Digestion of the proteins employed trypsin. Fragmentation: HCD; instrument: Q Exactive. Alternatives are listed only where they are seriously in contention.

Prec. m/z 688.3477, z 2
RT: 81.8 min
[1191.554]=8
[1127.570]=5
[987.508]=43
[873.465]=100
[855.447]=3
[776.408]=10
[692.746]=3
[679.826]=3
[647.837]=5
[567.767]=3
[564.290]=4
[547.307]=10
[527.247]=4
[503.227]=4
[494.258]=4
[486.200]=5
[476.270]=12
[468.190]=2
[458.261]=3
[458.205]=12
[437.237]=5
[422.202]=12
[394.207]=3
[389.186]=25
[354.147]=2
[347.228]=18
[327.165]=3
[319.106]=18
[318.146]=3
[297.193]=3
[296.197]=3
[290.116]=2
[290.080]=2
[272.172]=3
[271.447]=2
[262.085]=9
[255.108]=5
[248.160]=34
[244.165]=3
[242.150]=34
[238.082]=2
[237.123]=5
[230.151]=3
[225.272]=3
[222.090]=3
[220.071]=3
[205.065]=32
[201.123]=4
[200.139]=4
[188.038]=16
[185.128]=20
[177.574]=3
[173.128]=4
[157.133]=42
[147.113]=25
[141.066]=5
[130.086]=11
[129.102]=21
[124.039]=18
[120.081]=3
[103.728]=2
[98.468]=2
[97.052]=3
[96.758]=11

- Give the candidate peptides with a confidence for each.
  * ALGM[Oxidation]NPTQAEVTK (99%)

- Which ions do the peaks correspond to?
  129.10	y1-H2O+
130.09	y1-NH3+
147.11	y1+
157.13	a2+
173.13	internal VT-CO
185.13	b2+
201.12	internal VT
205.07	internal GM[Oxidation]
230.15	y2-H2O+
242.15	b3+
248.16	y2+
262.09	internal M[Oxidation]N
318.15	internal LGM[Oxidation]
319.11	internal GM[Oxidation]N
327.17	internal PTQ
347.23	y3+
389.19	b4+
437.24	y8++
458.26	y4-H2O+
476.27	y4+
486.20	b5-NH3+
494.26	y9++
503.23	b5+
527.25	internal PTQAE
547.31	y5+
679.83	precursor-NH3++
776.41	y7+
855.45	y8-H2O+
873.47	y8+
987.51	y9+
1127.57	y11-CH4SO+
1191.55	y11+

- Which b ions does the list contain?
  b2, b3, b4 and b5.

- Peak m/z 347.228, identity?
  Peak m/z 347.228 -> y3+: the last 3 residues (VTK), charge 1+.